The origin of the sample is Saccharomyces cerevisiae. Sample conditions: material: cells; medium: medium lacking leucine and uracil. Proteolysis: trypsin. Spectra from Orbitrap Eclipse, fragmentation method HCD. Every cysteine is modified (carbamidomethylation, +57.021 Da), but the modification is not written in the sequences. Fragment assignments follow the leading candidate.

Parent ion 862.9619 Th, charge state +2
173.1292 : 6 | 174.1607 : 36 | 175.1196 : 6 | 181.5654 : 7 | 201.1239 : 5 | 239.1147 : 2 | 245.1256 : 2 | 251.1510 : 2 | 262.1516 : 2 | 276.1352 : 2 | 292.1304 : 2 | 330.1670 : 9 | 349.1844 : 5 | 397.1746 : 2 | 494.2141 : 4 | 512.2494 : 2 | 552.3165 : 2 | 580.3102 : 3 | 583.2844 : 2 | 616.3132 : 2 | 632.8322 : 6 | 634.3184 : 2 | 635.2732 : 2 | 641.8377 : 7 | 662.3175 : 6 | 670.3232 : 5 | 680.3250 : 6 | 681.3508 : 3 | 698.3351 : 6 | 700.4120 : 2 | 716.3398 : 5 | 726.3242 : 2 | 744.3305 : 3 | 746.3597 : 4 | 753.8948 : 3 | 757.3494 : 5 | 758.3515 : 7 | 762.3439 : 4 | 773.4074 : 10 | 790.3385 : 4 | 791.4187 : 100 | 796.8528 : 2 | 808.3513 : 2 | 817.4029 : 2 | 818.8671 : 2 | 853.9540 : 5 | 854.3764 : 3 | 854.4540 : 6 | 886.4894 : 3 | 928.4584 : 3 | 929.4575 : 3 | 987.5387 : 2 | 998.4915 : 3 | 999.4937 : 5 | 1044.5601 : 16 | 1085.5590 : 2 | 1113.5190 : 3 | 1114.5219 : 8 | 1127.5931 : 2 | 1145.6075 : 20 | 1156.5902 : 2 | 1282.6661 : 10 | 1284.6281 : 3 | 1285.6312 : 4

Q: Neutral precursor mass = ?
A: 1723.909 Da. Working: subtract the proton mass 1.00728 from the m/z, then multiply by 2.

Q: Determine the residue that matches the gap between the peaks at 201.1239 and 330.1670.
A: For a gap of 129.0431, the match is glutamate (E), with residue mass 129.0426.

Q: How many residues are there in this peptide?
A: The peptide has 15 residues.

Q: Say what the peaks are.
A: 173.1292 a2, 175.1196 y1, 201.1239 b2, 330.1670 b3, 552.3165 a5, 580.3102 b5, 632.8322 y11-H2O++, 641.8377 y11++, 700.4120 y6, 753.8948 y13-H2O++, 853.9540 parent-H2O++, 854.4540 parent-NH3++, 886.4894 y7, 987.5387 y8, 1044.5601 y9, 1127.5931 y10-H2O, 1145.6075 y10, 1282.6661 y11

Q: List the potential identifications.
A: SIELHTGTWNK[+42.0106]VAAR (confidence 0.99)

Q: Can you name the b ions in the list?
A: b2, b3 and b5.